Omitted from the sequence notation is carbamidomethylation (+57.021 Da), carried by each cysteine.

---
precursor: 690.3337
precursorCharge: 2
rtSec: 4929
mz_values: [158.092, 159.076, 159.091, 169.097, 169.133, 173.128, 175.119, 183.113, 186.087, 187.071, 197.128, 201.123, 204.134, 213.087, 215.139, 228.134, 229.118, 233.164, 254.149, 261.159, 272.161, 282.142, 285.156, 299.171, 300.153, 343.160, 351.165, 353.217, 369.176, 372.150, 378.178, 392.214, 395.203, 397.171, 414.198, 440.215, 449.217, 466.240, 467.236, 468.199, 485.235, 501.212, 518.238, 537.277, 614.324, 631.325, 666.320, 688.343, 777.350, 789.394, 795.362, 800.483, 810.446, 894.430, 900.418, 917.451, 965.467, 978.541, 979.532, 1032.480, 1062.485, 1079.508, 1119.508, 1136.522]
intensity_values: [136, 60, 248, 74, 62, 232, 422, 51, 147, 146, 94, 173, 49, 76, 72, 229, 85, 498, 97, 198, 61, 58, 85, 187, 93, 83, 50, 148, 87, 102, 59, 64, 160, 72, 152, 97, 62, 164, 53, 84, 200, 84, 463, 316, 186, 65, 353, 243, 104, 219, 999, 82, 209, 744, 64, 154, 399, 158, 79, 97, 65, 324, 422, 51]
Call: FLSDQTGLPMDR
Estimated confidence: high
Theoretical neutral mass: 1378.6551 Da
Precursor error: -1.6 ppm
Explained intensity: 30%
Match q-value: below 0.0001
Species: Ruegeria pomeroyi
Precursor neutral mass: 1378.653 Da
Residues whose order the peaks leave open: F1-L2, P9-D11
Interpreted peaks: 233.16: a2; 518.24: y4; 175.12: y1; 1119.51: y10; 688.34: y6; 789.39: y7; 261.16: b2; 395.20: y7++; 917.45: y8; 158.09: y1-NH3; 1032.48: y9; 254.15: internal TGL-H2O; 501.21: y4-NH3; 631.33: y5; 900.42: y8-NH3; 272.16: internal TGL
Probable co-eluting peptide: ADLNAVEEAAGYR/2 at m/z 689.83, with 187.07: b2; 300.15: b3; 414.20: b4; 466.24: y4; 485.24: b5; 537.28: y5; 666.32: y6; 795.36: y7; 894.43: y8; 965.47: y9; 1079.51: y10

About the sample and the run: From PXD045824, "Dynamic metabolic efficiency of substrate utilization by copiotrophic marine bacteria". The study covers Alteromonas macleodii and Ruegeria pomeroyi DSS-3. Sample conditions: strain: DSS-3; material: cells; medium: acetate. Proteins were proteolysed with trypsin. Acquired on Orbitrap Fusion.